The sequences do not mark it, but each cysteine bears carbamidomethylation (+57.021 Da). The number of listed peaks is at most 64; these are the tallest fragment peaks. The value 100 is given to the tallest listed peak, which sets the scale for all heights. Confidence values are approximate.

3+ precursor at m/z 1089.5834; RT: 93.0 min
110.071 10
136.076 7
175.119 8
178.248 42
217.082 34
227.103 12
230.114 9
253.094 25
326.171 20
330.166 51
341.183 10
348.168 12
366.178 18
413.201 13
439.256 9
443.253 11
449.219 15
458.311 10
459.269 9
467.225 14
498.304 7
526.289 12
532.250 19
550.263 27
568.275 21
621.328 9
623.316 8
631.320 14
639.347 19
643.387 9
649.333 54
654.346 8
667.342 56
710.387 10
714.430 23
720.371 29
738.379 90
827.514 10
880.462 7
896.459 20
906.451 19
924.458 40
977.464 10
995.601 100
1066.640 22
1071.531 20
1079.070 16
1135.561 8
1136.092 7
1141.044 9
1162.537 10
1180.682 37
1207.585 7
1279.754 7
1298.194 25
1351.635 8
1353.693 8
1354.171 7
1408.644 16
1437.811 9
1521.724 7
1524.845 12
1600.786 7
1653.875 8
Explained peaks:
175.119	y1 +R
459.269	y5
643.387	y7 +AL
714.430	y8 +A
827.514	y9 +I
995.601	y11 +PA
498.304	y11^2
1066.640	y12 +A
1180.682	y13 +N
1279.754	y14 +V
1437.811	y16 +GT
1524.845	y17 +S
1079.070	y22^2
1298.194	y26^2
217.082	b2 +SE
330.166	b3 +L
443.253	b4 +L
526.289	b5-H2O
654.346	b6-H2O
906.451	b16-H2O^2
326.171	int. PEV
341.183	int. PDK
439.256	int. PEVL
136.076	Y immonium
Leading candidate: SELLTQPEVLPDKYESGTVNAPAIAALGAGVR
Assignment confidence: 99%
PTMs: none
Molecular formula: C144H236N38O48
Monoisotopic mass: 3265.7194 Da
Error: +2.7 ppm
Explained intensity: 39%
Backbone bonds with an ion: 16 of 31
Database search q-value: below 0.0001
Neutral mass: 3265.728 Da

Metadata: The origin of the sample is Moorella thermoacetica ATCC 39073. The protease here was trypsin. MS/MS on Orbitrap Fusion Lumos, fragmentation by HCD.